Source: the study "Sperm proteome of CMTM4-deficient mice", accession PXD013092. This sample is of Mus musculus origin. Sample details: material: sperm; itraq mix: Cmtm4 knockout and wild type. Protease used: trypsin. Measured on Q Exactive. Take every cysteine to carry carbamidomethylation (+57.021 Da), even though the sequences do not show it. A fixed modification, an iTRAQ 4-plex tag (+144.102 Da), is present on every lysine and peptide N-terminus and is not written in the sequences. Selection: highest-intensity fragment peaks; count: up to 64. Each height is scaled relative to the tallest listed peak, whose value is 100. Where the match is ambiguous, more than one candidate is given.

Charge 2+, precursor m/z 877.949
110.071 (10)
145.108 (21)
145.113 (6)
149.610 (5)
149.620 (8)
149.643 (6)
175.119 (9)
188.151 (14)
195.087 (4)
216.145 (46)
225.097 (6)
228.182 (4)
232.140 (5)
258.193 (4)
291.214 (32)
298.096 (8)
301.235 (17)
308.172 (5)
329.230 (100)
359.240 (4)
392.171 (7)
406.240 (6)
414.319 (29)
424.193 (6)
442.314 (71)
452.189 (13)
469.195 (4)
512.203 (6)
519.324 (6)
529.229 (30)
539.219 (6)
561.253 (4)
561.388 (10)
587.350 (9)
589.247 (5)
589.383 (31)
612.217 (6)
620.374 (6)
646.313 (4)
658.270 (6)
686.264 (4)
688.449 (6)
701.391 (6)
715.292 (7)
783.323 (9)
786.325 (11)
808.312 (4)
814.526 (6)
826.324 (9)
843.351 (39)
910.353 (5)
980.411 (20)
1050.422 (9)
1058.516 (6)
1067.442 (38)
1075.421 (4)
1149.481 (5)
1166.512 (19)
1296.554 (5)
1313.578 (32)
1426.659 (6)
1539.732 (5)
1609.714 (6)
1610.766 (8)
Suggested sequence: ALIFVSHGAGEHCGR
Posterior probability: 0.99
Other contenders: none
Modified residues: only the fixed ones
Share of listed intensity explained: 76%
Bonds covered: 14 of 14
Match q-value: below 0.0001
Residues the ladder does not order: none
Peak annotations: 329.230: b2, 442.314: b3, 216.145: b1, 843.351: y8, 1067.442: y10, 1313.578: y12, 589.383: b4, 529.229: y4, 414.319: a3, 145.108: whole tag, 980.411: y9, 1166.512: y11, 301.235: a2, 188.151: a1, 786.325: y7, 561.388: a4, 110.071: immonium H, 175.119: y1, 826.324: y8-NH3, 1050.422: y10-NH3, 298.096: int(HC), 392.171: y3, 715.292: y6, 225.097: int(SH), 688.449: b5, 1426.659: y13, 512.203: y4-NH3, 658.270: y5, 1296.554: y12-NH3, 232.140: y2, 1539.732: y14, 1149.481: y11-NH3, 195.087: int(HG)